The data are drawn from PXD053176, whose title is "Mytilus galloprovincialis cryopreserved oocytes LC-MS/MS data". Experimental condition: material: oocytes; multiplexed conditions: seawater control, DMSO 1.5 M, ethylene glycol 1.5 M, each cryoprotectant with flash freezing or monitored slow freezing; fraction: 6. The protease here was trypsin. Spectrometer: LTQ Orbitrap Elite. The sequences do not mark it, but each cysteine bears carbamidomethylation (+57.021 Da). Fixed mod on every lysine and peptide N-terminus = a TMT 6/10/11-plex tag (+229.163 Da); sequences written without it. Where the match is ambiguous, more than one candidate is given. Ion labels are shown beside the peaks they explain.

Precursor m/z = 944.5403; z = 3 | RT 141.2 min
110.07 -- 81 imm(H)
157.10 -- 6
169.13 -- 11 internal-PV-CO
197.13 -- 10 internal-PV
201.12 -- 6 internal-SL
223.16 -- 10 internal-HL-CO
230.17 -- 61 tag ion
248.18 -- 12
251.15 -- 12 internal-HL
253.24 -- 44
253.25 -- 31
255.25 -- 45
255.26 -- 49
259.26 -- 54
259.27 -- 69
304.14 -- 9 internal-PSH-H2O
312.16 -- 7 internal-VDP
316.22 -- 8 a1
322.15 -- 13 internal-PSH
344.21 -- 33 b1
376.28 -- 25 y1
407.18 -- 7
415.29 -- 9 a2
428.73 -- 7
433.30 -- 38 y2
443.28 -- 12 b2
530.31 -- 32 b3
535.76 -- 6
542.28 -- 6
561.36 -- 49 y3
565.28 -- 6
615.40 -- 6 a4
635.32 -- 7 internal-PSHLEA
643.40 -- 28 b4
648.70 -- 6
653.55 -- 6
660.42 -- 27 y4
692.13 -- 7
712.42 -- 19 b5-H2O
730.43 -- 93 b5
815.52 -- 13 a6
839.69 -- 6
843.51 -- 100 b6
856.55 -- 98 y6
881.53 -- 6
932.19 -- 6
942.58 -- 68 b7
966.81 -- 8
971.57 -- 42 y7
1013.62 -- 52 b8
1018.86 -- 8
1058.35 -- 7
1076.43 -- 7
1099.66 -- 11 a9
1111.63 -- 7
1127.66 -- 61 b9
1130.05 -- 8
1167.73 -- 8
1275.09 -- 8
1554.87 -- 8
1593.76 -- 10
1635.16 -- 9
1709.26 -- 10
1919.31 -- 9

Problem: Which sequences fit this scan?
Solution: NVSLSLVANPSHLEAVDPVVQGK - high, 99%